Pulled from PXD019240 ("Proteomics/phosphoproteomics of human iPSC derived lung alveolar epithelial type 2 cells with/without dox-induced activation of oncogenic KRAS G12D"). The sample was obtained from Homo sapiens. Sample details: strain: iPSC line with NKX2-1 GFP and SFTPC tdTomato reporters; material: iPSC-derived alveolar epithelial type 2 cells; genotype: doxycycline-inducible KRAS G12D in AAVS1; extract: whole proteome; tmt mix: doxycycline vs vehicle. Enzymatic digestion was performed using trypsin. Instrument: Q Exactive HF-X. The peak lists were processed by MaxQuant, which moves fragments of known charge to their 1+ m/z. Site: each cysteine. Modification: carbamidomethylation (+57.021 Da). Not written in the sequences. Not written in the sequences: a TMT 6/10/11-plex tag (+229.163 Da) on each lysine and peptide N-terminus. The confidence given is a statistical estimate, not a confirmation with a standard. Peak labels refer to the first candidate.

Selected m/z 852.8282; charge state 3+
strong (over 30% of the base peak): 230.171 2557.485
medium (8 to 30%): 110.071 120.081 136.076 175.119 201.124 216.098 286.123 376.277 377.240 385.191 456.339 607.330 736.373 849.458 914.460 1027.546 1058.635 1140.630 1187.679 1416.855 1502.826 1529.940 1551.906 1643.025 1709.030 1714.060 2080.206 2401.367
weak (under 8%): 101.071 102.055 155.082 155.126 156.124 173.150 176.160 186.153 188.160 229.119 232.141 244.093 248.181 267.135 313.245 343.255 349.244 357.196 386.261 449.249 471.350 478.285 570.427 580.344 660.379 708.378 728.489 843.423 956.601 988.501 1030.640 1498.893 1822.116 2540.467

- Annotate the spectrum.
  y1 at 175.119; y2 at 232.141; y7 at 843.423; y8 at 914.460; y9 at 1027.546; y10 at 1140.630; b1 at 377.240; b2 at 478.285; b3 at 607.330; b4 at 736.373; b5 at 849.458; b8 at 1416.855; b9 at 1529.940; b10 at 1643.025; b11 at 1714.060; a1 at 349.244; a4 at 708.378; imm. E at 102.055; imm. H at 110.071; imm. F at 120.081; cleaved tag at 230.171

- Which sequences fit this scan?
  FTEEIPLKILAHNNFVGR
Certainty: near certain, 99%

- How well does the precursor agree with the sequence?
  Calc. m/z 852.8283, error -0.1 ppm.

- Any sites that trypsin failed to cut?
  The enzyme failed to cut after K8, giving a count of 1.

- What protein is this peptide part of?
  Insulin-like growth factor 2 mRNA-binding protein 3 (IGF2BP3, O00425), residues 273 to 290.